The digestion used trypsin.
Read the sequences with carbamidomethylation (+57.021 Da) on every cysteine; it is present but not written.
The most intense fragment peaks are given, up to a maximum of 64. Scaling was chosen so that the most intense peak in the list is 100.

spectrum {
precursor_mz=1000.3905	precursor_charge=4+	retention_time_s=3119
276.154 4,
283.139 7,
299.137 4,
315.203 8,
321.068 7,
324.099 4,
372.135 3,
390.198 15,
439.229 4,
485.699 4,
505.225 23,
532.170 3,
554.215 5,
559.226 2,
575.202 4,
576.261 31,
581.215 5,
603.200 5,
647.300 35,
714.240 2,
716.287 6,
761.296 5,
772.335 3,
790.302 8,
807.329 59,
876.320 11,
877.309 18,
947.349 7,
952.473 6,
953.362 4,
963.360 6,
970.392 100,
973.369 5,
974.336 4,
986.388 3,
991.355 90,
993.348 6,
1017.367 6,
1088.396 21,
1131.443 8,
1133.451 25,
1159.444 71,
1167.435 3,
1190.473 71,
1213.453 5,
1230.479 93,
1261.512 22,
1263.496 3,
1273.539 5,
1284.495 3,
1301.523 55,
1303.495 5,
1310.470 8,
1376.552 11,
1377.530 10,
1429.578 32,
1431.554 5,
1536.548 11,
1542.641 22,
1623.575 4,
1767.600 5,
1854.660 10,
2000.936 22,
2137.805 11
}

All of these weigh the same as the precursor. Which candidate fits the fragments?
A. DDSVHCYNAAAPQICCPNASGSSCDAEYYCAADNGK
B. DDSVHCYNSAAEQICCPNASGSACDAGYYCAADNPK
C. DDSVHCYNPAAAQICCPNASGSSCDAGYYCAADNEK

Candidate C: DDSVHCYNPAAAQICCPNASGSSCDAGYYCAADNEK. Looking at matched b and y ions, we get 15 for A, 5 for B and 26 for C.

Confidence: 0.99
Peak labels: {"276.154": "y2", "283.139": "int(NPA)", "321.068": "int(CC)", "324.099": "int(CY)", "372.135": "int(CPN)", "390.198": "y3", "439.229": "int(PAAAQ)", "485.699": "y8(2+)", "505.225": "y4", "554.215": "b5", "559.226": "y5-17", "575.202": "int(HCYN)", "576.261": "y5", "647.300": "y6", "714.240": "b6", "790.302": "y7-17", "807.329": "y7", "877.309": "b7", "953.362": "y8-17", "963.360": "y18(2+)", "970.392": "y8", "974.336": "b8-17", "991.355": "b8", "1088.396": "b9", "1131.443": "a10", "1133.451": "y9", "1159.444": "b10", "1190.473": "y10", "1213.453": "b11-17", "1230.479": "b11", "1261.512": "y11", "1284.495": "b12-17", "1301.523": "b12", "1303.495": "b24-17(2+)", "1376.552": "y12", "1429.578": "b13", "1536.548": "y13", "1542.641": "b14", "1623.575": "y14", "1854.660": "y17"}